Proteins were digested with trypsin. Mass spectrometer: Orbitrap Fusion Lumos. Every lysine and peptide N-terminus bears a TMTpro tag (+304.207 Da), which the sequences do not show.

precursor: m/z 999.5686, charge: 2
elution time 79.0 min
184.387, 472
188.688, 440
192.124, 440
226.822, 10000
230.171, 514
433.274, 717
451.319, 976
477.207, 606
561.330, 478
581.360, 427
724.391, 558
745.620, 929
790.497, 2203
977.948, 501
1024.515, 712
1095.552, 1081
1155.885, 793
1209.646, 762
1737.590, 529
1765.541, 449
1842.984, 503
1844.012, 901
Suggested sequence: QQYWNALPLEK
Match confidence: secure, 99%
Elemental formula: C81[13C]14H146N18[15N]4O24
Calculated monoisotopic mass: 1997.1231 Da
Explained intensity: 27%
Neutral mass: 1997.123 Da
Annotation: 790.497 y4 | 1095.552 b6 | 451.319 y1 | 433.274 b1 | 1024.515 b5 | 724.391 b3 | 561.330 b2